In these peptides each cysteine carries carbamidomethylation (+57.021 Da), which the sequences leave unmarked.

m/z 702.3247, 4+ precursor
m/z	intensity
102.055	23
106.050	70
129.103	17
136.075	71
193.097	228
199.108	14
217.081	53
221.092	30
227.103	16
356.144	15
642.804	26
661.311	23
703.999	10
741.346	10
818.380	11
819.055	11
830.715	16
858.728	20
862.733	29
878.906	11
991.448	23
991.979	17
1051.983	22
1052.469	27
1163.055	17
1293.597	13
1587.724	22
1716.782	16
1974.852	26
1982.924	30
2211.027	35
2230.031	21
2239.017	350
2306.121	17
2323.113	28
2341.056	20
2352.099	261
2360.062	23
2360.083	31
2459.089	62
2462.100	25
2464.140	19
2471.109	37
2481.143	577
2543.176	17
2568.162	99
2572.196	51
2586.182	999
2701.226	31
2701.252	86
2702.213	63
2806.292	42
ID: GYPEEKKEEEGSANRRPEDQELES 0.90
Molecular formula: C115H180N34O48
Monoisotopic mass: 2805.2689 Da
Share of listed intensity explained: 53%
Cleavages seen: 9 of 23
Precursor neutral mass: 2805.270 Da
Order not shown by the fragments: G1-Y2, P3-E4, E5-K6, G11-E21
Fragment assignments: 2586.182 y22, 193.097 a2, 2568.162 y22-18, 136.075 imm(Y), 106.050 y1, 2702.213 b23 13C, 2459.089 b21, 217.081 y2-18, 2572.196 b22, 2471.109 y21-18, 2360.083 y20, 2701.226 b23, 221.092 b2, 862.733 y22(3+), 1974.852 y17, 102.055 imm(E), 1051.983 y18(2+), 1587.724 y14, 227.103 int. PE, 1716.782 y15, 356.144 int. PEE, 199.108 int. PE-28, 1293.597 y22(2+)

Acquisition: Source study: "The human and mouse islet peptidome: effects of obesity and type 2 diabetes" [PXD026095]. The study's record names Homo sapiens and Mus musculus. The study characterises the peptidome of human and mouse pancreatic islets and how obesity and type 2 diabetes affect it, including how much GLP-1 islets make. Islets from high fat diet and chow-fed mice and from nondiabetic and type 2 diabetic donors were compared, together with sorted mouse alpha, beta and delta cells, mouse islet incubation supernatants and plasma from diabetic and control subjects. Enzyme field: none; sample not digested. For these measurements the instrument was Q Exactive.